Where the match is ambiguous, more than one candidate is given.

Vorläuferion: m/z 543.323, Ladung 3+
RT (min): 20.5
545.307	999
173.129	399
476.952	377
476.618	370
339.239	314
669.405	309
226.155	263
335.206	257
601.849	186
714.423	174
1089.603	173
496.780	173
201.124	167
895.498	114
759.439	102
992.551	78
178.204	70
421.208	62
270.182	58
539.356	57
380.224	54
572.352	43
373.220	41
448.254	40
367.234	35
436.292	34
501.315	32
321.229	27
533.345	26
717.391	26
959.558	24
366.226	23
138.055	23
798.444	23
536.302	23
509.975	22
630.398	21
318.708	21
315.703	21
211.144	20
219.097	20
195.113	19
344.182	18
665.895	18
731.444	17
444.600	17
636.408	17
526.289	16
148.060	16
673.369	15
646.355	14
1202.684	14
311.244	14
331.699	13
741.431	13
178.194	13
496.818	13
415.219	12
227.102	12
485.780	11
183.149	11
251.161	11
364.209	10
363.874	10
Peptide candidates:
#1 TVPKIPPPEPAKPRT, 99%
Modifications: none
Calculated mass: 1626.9457 Da
Backbone bonds with an ion: 11 of 14
Protein: SHSP domain-containing protein (LOC112274557, A9RTI7)
Residues: 125-139
Species: Physcomitrium patens
Neutral mass: 1626.947 Da
Fragment matches:
* 173.129 = a2
* 183.149 = IP-28 internal
* 195.113 = PP internal
* 201.124 = b2
* 211.144 = IP internal
* 226.155 = PK internal
* 227.102 = PE internal
* 251.161 = y4^2
* 270.182 = b5^2
* 318.708 = b6^2
* 335.206 = y6^2
* 339.239 = PKI internal
* 367.234 = b7^2
* 373.220 = y3
* 421.208 = PPPE internal
* 436.292 = PKIP internal
* 448.254 = y8^2
* 476.618 = y13^3
* 476.952 = y13^3 isotope
* 496.780 = y9^2
* 501.315 = y4
* 533.345 = PKIPP internal
* 536.302 = y10-18^2
* 539.356 = b5
* 545.307 = y10^2
* 572.352 = y5
* 601.849 = y11^2
* 630.398 = PKIPPP internal
* 636.408 = b6
* 665.895 = y12^2
* 669.405 = y6
* 714.423 = y13^2
* 798.444 = y7
* 895.498 = y8
* 959.558 = b9
* 992.551 = y9
* 1089.603 = y10
* 1202.684 = y11

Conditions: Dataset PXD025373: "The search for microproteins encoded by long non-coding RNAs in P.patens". Biological source: Physcomitrium patens. Sample details: material: gametophore; extract: endogenous peptides. No protease digestion was performed before the peptides were measured. Instrument used: Q Exactive HF. Fragmentation used: HCD.